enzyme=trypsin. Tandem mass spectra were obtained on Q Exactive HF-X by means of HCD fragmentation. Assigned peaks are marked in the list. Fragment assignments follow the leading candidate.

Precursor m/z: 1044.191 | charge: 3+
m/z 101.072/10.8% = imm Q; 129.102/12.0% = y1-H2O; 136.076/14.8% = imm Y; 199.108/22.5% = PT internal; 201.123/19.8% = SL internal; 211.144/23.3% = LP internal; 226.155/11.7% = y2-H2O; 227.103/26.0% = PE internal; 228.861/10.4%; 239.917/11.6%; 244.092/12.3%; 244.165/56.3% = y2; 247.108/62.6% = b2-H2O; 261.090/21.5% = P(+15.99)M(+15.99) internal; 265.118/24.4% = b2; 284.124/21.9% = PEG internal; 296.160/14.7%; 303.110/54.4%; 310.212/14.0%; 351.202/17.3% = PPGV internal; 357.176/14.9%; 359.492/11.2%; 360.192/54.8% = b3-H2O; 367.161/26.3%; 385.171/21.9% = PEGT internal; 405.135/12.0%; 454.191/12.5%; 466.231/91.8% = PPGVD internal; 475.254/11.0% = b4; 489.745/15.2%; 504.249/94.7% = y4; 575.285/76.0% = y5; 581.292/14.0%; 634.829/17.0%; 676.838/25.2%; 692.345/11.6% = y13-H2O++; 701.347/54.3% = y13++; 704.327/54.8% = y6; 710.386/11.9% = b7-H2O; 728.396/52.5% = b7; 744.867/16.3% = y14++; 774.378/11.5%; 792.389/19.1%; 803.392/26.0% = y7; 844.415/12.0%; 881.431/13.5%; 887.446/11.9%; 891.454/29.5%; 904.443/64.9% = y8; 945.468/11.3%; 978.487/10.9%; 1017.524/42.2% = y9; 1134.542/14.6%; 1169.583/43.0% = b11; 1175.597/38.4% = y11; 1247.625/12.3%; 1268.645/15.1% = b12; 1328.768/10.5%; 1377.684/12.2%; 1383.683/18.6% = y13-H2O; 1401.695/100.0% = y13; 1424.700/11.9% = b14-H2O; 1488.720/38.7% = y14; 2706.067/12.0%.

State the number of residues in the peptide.
The peptide is 30 residues long.

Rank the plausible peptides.
YTLPPGVDPTQVSSSLSPEGTLTVEAP(+15.99)M(+15.99)PK 90%

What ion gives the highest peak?
For m/z 1401.695, the assignment is y13: the last 13 residues (PEGTLTVEAPMPK), charge 1+.

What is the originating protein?
Heat shock protein beta-1 (HSPB1, P04792), residues 142 to 171.

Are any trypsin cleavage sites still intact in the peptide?
There are none.